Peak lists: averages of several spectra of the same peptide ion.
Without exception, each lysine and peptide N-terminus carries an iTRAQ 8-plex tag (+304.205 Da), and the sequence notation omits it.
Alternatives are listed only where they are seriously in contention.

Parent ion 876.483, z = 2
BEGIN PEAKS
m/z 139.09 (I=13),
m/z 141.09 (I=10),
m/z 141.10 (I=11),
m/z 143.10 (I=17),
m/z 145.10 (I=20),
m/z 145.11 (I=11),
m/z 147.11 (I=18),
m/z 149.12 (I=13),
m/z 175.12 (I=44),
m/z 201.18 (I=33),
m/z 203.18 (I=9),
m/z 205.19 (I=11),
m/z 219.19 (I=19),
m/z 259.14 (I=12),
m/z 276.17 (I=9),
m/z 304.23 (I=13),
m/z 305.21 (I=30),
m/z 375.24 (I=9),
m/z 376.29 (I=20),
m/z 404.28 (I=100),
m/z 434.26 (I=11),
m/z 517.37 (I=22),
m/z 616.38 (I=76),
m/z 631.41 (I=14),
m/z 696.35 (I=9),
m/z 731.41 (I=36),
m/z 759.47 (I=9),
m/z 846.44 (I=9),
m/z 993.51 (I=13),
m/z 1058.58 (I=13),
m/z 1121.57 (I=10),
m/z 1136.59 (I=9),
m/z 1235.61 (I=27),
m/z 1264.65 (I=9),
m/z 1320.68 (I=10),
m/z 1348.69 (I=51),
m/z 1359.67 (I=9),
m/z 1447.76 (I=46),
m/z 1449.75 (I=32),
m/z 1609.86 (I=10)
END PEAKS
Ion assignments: {"175.12": "y1", "276.17": "y2", "375.24": "y3", "616.38": "y6", "731.41": "y7", "846.44": "y8", "993.51": "y9", "1121.57": "y10", "1235.61": "y11", "1348.69": "y12", "404.28": "b1", "517.37": "b2", "631.41": "b3", "759.47": "b4", "1136.59": "b7", "1264.65": "b9", "259.14": "y2-NH3", "376.29": "a1", "305.21": "whole tag"}
Best candidate: VLNQFDDAGIVTR - near certain, 99%
Modified residues: only the fixed ones; Elemental formula: C70[13C]7H126N21[15N]O24; Intensity explained: 60%; Bond coverage: 11 of 12; Residues whose order the peaks leave open: A8-G9

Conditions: Sample species: Escherichia coli. Method used for fragmentation: HCD.